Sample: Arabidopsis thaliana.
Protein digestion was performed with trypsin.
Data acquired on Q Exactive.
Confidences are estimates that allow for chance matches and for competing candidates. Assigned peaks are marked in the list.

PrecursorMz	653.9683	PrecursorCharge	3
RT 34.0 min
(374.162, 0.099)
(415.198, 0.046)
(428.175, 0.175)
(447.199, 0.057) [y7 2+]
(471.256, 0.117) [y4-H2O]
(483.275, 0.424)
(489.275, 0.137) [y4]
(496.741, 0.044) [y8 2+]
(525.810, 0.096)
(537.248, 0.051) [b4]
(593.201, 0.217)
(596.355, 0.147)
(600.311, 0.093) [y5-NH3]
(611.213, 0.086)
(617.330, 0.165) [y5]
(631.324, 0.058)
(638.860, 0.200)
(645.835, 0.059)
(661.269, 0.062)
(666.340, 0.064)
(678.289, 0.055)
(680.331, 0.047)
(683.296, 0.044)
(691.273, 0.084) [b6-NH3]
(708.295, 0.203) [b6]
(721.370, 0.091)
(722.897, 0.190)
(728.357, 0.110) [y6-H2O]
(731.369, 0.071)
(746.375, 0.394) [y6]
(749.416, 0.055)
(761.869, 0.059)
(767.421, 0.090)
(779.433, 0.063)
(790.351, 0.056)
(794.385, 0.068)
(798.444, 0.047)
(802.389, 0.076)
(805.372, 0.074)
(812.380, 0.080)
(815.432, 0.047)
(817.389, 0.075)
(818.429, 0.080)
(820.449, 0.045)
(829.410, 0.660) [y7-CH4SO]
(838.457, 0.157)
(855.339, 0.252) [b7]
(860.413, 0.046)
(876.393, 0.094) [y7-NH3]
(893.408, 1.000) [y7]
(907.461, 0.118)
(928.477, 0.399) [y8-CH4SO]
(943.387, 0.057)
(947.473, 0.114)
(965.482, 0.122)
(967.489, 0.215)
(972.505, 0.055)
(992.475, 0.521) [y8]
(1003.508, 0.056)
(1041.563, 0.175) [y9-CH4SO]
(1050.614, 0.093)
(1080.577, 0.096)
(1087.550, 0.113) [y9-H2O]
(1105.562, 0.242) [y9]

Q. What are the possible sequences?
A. LMEYGNM(+15.99)LVM(+15.99)EQENVK - good

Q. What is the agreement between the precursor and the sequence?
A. By calculation the m/z is 653.9669, which means an error of +2.2 ppm.

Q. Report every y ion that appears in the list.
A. y4, y5, y6, y7, y8 and y9.

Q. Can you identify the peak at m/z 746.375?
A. The peak at m/z 746.375 comes from y6, that is, the last 6 residues (EQENVK), charge 1+.